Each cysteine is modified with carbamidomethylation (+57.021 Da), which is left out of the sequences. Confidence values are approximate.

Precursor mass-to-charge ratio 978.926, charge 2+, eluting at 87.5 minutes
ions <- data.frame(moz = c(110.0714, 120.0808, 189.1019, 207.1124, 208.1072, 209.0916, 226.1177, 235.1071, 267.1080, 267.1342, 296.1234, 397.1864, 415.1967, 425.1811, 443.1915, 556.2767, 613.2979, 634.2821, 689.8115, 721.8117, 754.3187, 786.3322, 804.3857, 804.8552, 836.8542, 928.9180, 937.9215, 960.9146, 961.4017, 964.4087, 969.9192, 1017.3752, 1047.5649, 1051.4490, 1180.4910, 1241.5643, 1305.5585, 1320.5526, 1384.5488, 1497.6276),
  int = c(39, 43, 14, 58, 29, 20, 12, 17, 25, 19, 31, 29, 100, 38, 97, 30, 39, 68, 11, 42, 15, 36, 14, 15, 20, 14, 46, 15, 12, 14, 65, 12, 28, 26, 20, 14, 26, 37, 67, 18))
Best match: QPSFLGM(ox)ESCGIHETTF
Reliability: 0.99
Could also be: none
Modified residues: oxidation on M7 | Intensity explained: 72% | Bonds covered: 9 of 16 | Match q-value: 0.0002 | Order not shown by the fragments: Q1-P2, S3-F4, G6-M7, G11-I12, H13-T15, T16-F17
Annotation:
* 443.1915 = b4-NH3
* 634.2821 = y5
* 1384.5488 = y12
* 969.9192 = prec-H2O 2+
* 207.1124 = int(SF-CO)
* 120.0808 = imm F
* 721.8117 = b13-H2O 2+
* 613.2979 = b6-NH3
* 110.0714 = imm H
* 1320.5526 = y12-CH4SO
* 786.3322 = b14-H2O 2+
* 296.1234 = b3-NH3
* 556.2767 = b5-NH3
* 208.1072 = b2-H2O
* 1051.4490 = y9
* 1305.5585 = b12-H2O
* 267.1080 = int(HE)
* 836.8542 = b15-H2O 2+
* 1180.4910 = y10
* 209.0916 = b2-NH3
* 267.1342 = y2
* 1497.6276 = y13
* 235.1071 = int(SF)
* 804.3857 = y7
* 964.4087 = y8
* 226.1177 = b2

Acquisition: The sample under study is from Homo sapiens. Sarkosyl-insoluble filaments were extracted from cortex of individuals with FTLD-TDP Type C and analysed by chymotryptic peptide mass spectrometry. The aim was to identify the proteins that make up the filaments, including ANXA11 together with TDP-43. Runs are STAGE-tip peptide fractions from two individuals. Sample details: material: prefrontal cortex, sarkosyl-insoluble filament extract; clinical group: FTLD-TDP type C; extract: sarkosyl-insoluble, chymotrypsin digest; fraction: 4. The digestion used chymotrypsin. Tandem mass spectra were obtained on Q Exactive Plus by means of HCD fragmentation.